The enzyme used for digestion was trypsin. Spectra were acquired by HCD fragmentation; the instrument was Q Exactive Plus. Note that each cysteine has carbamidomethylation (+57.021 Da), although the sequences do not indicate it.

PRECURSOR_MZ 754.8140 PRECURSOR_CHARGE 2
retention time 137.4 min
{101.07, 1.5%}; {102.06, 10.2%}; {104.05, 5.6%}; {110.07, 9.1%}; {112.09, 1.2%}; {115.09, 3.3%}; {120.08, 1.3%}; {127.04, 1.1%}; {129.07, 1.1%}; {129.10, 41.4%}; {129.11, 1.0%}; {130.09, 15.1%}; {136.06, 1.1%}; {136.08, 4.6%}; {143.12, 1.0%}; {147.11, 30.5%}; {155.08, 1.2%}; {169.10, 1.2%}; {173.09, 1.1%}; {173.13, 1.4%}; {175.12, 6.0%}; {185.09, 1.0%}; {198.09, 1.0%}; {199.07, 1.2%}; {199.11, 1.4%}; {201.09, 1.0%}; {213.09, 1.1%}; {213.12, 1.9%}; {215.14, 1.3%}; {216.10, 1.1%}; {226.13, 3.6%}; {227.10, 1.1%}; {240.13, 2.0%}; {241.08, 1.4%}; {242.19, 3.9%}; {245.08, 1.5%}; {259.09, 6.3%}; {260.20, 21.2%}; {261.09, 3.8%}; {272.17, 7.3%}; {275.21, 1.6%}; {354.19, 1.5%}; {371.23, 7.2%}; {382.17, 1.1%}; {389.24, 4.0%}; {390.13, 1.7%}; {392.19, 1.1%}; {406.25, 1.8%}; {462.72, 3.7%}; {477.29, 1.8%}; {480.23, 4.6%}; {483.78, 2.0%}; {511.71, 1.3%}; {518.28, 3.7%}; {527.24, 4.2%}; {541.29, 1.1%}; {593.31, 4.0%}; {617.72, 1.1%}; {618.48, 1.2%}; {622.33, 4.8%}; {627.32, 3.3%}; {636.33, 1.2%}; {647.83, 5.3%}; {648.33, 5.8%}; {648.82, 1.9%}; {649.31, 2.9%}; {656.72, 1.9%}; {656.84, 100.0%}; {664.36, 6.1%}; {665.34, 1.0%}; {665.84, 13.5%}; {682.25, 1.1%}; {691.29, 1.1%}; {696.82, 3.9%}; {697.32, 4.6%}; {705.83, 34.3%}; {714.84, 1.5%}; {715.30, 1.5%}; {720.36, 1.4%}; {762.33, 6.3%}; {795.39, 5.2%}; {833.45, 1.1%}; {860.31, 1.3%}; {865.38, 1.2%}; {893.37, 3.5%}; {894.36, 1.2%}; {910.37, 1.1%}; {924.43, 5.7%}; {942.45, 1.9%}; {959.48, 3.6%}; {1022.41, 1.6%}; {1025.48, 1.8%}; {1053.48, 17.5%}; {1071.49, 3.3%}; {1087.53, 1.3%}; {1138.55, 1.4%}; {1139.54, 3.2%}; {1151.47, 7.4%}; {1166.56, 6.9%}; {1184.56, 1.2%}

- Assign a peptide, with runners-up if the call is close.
  S[Phospho]RQGS[Phospho]LAMEELK (secure, 99%)

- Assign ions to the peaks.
  imm. Q at 101.07; imm. E at 102.06; imm. M at 104.05; imm. R-17 at 112.09; y1-18 at 129.10; y1-17 at 130.09; y1 at 147.11; b2-98 at 226.13; y2-18 at 242.19; y2 at 260.20; b3-98 at 354.19; y3-18 at 371.23; y3 at 389.24; int(MEE) at 390.13; b9-98^2+ at 511.71; y4 at 518.28; y11-98^2+ at 622.33; b6-98 at 691.29; parent-98^2+ at 705.83; y6 at 720.36; b7-98 at 762.33; y7 at 833.45; b7 at 860.31; b8-98 at 893.37; y9-98 at 959.48; b9-98 at 1022.41; b10-98 at 1151.47

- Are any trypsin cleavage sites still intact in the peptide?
  Cleavage was missed after R2, for a total of 1.

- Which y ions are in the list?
  y1, y2, y3, y4, y6 and y7.

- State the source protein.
  Leukosialin (SPN, P16150), residues 351 to 362.